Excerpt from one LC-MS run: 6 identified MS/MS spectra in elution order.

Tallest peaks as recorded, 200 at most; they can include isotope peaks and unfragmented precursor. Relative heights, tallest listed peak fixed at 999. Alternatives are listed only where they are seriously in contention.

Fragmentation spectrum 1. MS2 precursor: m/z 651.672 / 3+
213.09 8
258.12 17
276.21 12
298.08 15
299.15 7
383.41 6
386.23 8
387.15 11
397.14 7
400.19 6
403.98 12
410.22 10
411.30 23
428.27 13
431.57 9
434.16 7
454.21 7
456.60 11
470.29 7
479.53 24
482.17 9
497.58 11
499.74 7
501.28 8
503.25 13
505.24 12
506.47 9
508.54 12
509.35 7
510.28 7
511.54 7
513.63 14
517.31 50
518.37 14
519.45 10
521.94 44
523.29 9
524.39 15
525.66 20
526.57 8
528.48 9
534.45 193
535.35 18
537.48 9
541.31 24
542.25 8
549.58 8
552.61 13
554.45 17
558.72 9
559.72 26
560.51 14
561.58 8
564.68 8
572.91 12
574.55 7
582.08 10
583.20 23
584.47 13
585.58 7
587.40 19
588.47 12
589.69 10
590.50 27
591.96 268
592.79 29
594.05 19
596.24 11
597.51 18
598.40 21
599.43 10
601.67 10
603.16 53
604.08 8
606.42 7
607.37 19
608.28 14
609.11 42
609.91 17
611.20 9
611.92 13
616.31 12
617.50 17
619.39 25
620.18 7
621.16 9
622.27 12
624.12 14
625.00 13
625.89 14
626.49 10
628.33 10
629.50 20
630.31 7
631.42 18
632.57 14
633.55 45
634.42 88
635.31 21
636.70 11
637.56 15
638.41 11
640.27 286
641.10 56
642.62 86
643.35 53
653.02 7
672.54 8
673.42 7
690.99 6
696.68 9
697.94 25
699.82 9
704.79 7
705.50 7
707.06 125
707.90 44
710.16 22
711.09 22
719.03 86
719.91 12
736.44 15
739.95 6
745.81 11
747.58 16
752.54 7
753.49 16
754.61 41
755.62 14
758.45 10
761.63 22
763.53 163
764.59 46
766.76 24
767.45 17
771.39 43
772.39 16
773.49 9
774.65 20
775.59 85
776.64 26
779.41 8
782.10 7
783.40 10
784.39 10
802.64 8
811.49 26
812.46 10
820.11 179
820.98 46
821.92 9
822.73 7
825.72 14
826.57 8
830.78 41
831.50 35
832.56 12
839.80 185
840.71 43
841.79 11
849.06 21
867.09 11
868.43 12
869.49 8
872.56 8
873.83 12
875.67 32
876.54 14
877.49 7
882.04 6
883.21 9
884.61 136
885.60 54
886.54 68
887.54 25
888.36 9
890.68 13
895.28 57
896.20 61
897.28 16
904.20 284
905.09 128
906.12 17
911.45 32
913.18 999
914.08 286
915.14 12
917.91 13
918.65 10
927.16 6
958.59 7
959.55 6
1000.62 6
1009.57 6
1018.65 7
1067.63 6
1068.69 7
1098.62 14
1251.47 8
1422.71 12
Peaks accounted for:
ion	m/z
b4-NH3	411.30
y4	517.31
y4 M+1	518.37
b9^2	521.94
y8^2	534.45
b5	541.31
b5 M+1	542.25
b10^2	590.50
y9^2	591.96
b6	642.62
y11^2	707.06
b12^2	719.03
y12^2	763.53
b7	771.39
b7 M+1	772.39
y6	774.65
b13^2	775.59
y13^2	820.11
b14^2	839.80
y14^2	884.61
b8	886.54
b8 M+1	887.54
b15^2 or y15-H2O^2	904.20
y7	911.45
y15^2	913.18
First choice: KGELLTEDRHQELQEK (99%)
Calculated mass: 1951.9963 Da
Explained intensity: 48%

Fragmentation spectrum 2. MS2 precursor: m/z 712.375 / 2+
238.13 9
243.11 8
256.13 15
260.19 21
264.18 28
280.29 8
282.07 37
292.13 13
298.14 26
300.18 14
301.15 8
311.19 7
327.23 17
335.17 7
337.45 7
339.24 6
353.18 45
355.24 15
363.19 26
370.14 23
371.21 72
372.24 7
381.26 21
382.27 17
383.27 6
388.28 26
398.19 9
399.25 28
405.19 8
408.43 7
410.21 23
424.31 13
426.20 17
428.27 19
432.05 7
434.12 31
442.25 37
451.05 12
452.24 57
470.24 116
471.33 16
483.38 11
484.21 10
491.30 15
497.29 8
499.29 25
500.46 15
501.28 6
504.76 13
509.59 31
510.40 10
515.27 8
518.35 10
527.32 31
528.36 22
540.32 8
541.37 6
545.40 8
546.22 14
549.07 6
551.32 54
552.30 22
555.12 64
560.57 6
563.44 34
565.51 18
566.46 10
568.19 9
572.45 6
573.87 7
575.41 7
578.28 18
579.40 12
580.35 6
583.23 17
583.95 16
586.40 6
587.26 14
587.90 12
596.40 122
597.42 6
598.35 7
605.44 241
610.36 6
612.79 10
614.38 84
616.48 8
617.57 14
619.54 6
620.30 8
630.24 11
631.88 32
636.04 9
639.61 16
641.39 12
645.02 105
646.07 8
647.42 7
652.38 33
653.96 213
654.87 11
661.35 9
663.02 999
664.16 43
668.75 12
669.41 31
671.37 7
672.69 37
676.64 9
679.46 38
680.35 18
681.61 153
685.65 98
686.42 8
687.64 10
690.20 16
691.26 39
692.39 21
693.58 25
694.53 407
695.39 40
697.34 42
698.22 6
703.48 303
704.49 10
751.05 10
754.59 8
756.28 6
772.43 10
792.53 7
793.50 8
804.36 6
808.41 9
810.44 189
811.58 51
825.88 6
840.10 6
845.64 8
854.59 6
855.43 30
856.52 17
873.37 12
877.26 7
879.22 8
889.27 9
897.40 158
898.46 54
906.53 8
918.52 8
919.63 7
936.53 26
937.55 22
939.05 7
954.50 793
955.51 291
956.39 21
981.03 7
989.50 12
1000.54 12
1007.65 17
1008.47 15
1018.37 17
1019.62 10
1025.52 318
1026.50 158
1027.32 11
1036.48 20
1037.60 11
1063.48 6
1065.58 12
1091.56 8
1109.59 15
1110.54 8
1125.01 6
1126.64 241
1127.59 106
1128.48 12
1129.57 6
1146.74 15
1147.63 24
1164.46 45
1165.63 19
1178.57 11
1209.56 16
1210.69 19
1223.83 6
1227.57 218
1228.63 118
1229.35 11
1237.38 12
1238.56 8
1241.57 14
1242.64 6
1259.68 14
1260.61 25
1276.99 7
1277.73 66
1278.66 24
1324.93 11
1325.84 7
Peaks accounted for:
ion	m/z
y2	260.19
b3	298.14
b4-H2O	381.26
y3	388.28
b4	399.25
a5	442.25
b5-H2O	452.24
b5	470.24
b5 M+1	471.33
a6	499.29
b6	527.32
y4	551.32
y4 M+1	552.30
b7-H2O	596.40
b7-H2O M+1	597.42
y12-H2O^2	605.44
b7	614.38
y5	652.38
y13-H2O^2	653.96
y13^2	663.02
b8-H2O	697.34
b8-H2O M+1	698.22
p-H2O^2	703.48
y7	810.44
y7 M+1	811.58
b10-H2O	855.43
b10-H2O M+1	856.52
y8	897.40
y8 M+1	898.46
y9-H2O	936.53
y9	954.50
y9 M+1	955.51
y10	1025.52
y10 M+1	1026.50
b11	1036.48
b11 M+1	1037.60
y11	1126.64
y11 M+1	1127.59
b12-NH3	1147.63
b12	1164.46
b12 M+1	1165.63
y12	1227.57
y12 M+1	1228.63
b13-NH3	1260.61
b13	1277.73
b13 M+1	1278.66
First choice: VPTTAGSTGTYQIK (99%)
Calculated mass: 1422.7355 Da
Explained intensity: 66%

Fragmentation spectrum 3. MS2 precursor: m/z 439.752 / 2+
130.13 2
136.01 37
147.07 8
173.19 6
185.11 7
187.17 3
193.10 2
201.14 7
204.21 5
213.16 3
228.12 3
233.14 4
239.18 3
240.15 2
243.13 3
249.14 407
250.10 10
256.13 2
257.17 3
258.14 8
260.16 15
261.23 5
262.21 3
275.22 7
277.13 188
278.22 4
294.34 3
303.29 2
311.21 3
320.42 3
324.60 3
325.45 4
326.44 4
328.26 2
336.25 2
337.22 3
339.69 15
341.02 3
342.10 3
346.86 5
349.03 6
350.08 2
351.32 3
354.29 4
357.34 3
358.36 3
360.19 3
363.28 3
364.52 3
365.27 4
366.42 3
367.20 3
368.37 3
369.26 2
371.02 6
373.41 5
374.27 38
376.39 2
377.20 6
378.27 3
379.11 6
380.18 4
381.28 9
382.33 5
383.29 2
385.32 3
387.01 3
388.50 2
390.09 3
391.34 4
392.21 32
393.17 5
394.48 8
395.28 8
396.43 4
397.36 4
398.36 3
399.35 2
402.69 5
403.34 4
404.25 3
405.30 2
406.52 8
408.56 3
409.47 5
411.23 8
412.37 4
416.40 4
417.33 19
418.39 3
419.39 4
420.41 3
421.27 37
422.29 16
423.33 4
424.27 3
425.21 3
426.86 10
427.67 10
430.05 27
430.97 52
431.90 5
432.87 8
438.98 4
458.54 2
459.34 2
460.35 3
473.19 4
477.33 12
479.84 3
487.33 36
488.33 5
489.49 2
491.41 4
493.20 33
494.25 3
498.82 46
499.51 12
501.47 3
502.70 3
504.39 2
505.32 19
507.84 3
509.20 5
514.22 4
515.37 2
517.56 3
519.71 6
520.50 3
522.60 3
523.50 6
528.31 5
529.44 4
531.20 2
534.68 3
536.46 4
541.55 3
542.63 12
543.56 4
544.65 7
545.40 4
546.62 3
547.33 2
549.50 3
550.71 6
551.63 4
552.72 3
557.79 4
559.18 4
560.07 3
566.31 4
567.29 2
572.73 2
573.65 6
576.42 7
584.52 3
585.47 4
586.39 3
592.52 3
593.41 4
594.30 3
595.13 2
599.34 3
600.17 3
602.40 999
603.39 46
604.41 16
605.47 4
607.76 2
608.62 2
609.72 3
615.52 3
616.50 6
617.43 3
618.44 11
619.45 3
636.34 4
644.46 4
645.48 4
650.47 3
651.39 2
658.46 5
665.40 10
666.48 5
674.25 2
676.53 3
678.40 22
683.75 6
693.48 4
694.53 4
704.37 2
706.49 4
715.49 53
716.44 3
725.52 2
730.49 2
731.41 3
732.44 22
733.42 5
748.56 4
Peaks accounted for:
ion	m/z
a2	249.14
b2	277.13
y3	374.27
p-H2O^2	430.97
b4-H2O	487.33
b4-H2O M+1	488.33
y5	602.40
y5 M+1	603.39
b6	732.44
b6 M+1	733.42
First choice: YLIDINK (95%)
Calculated mass: 877.4909 Da
Explained intensity: 62%

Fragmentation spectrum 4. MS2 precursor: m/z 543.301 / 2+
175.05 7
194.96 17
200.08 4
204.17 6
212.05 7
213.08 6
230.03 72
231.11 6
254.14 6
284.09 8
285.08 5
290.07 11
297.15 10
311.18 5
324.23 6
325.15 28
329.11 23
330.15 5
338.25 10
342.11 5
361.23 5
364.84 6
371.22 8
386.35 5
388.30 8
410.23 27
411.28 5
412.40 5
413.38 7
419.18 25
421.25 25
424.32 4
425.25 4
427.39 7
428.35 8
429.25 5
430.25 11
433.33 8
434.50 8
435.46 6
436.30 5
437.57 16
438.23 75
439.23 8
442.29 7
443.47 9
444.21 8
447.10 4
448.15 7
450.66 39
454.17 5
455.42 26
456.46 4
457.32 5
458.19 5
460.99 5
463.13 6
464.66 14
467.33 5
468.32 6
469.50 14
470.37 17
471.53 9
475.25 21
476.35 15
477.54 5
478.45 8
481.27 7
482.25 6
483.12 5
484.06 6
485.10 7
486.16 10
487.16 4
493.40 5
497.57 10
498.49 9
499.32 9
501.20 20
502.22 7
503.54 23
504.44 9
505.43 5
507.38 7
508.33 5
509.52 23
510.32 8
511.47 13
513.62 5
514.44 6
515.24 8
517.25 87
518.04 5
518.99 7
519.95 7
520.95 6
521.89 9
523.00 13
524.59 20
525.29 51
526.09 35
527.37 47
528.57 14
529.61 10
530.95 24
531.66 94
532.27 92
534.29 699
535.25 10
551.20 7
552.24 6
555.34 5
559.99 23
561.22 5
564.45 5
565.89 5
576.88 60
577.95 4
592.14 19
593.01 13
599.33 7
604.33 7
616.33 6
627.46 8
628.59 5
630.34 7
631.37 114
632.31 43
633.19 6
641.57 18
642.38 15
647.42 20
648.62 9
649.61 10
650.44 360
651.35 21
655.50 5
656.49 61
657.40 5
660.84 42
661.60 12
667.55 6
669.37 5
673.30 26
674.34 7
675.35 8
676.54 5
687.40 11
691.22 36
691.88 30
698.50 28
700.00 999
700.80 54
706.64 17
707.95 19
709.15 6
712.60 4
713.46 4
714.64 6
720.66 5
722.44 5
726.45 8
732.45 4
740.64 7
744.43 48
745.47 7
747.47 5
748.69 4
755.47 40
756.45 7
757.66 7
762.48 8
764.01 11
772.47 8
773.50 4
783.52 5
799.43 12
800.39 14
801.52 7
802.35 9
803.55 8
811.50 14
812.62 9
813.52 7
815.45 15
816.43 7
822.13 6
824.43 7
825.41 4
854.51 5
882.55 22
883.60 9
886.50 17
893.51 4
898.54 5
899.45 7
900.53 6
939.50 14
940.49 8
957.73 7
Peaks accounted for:
ion	m/z
b4-NH3	325.15
y3	419.18
b5-NH3	438.23
b5-NH3 M+1	439.23
b5	455.42
b5 M+1	456.46
y4	532.27
p-H2O^2	534.29
y5	631.37
y5 M+1	632.31
b7-NH3	650.44
b7-NH3 M+1	651.35
y6	744.43
y6 M+1	745.47
First choice: QAAAIVLEDR (99%)
Calculated mass: 1084.5877 Da
Explained intensity: 32%

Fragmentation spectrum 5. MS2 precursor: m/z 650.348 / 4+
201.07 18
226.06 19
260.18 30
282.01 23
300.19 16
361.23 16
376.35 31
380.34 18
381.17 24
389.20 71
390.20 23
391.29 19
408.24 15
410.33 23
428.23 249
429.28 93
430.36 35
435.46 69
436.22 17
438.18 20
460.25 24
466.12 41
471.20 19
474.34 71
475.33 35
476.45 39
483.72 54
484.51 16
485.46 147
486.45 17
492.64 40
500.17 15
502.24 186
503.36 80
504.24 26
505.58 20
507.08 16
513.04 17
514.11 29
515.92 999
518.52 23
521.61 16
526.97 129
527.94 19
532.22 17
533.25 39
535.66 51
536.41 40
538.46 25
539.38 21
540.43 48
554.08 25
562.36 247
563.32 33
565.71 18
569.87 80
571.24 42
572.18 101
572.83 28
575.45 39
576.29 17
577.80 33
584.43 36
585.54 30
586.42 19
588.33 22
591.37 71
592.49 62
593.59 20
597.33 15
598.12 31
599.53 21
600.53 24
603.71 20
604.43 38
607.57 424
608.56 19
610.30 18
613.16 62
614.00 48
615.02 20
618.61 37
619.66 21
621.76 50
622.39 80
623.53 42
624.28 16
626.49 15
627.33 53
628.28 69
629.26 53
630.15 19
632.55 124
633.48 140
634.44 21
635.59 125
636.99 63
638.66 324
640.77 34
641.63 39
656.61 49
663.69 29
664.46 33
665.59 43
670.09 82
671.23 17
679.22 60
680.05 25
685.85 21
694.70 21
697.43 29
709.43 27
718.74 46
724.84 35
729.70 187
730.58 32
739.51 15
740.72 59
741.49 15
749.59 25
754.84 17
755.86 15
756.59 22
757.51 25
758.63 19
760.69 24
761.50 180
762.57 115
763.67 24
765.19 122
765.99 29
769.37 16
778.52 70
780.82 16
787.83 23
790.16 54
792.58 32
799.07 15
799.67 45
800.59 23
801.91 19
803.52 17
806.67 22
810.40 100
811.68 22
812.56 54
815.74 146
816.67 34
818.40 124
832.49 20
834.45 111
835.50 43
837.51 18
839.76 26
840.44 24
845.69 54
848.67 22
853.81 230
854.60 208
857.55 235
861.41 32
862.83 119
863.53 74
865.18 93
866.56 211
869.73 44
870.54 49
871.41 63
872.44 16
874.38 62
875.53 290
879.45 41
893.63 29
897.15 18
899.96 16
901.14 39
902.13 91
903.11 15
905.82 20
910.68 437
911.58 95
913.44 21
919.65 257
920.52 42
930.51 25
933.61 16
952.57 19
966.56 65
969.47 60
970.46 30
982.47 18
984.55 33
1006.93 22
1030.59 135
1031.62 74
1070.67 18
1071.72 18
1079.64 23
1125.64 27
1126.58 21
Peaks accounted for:
ion	m/z
y2	260.18
y4	428.23
y4 M+1	429.28
b9^2	485.46
y5	591.37
y12^2	635.59
y13-H2O^2	670.09
y14^2	729.70
y7	761.50
y7 M+1	762.57
y15^2	765.19
y16^2	815.74
y8-NH3	857.55
b17^2	862.83
y17^2	865.18
b18-H2O^2	910.68
b18^2	919.65
b9	969.47
b9 M+1	970.46
First choice: ITDNSNPQVTATSPAVQILGYPAIK (90%)
Calculated mass: 2597.3701 Da
Explained intensity: 23%

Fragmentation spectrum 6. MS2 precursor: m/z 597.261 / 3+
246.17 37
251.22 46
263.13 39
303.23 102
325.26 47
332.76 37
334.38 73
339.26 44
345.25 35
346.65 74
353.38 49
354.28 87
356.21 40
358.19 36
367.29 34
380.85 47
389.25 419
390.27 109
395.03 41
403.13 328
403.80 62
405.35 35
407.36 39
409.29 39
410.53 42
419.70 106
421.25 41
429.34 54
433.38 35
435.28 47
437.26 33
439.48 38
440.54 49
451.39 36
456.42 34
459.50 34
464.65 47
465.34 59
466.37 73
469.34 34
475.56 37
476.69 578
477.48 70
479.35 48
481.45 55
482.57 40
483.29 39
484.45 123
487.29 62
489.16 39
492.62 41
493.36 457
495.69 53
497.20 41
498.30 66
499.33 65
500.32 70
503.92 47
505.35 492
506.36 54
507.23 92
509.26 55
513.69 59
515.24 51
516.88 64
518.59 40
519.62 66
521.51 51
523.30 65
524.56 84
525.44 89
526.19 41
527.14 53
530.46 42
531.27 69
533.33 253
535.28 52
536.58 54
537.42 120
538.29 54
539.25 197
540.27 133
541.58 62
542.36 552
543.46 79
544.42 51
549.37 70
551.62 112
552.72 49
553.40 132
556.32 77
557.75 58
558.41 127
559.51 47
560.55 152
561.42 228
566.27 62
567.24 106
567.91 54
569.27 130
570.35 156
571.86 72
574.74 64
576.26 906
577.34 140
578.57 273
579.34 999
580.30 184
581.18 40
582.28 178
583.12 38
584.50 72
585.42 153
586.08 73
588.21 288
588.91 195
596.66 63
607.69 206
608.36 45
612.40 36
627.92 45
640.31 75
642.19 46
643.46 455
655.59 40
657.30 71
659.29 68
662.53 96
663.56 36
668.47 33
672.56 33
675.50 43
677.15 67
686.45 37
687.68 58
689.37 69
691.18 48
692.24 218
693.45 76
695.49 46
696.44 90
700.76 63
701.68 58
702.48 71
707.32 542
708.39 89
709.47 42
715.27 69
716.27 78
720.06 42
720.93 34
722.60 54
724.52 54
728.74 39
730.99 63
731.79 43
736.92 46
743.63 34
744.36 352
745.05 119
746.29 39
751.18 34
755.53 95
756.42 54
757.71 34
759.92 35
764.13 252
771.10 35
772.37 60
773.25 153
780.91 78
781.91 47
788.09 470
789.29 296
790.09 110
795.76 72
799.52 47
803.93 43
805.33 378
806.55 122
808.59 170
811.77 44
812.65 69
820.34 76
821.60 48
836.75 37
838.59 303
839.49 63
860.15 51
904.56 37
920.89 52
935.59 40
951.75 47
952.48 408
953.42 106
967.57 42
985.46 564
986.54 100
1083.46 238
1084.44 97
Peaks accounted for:
ion	m/z
y2	246.17
b2	263.13
y3	303.23
y7^2	354.28
y8^2	419.70
b8^2	476.69
y9^2	493.36
y5	505.35
y5 M+1	506.36
b9-H2O^2	533.33
b9^2	542.36
a5	567.24
y6	576.26
y6 M+1	577.34
b10^2	607.69
b11^2	643.46
b6	692.24
y7	707.32
y7 M+1	708.39
b13^2	744.36
y14-H2O^2	755.53
b7	805.33
b15^2	808.59
b8	952.48
b8 M+1	953.42
y9	985.46
y9 M+1	986.54
b9	1083.46
b9 M+1	1084.44
First choice: M[Oxidation]DAFNPIFMMADSGAR (99%)
Calculated mass: 1788.7633 Da
Explained intensity: 36%

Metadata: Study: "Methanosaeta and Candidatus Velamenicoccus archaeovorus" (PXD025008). The proteins had been digested by trypsin. The fragmentation method was CID, and the measurements were made on LTQ Orbitrap Velos. Low-resolution MS/MS; allow 0.5 m/z on fragment masses.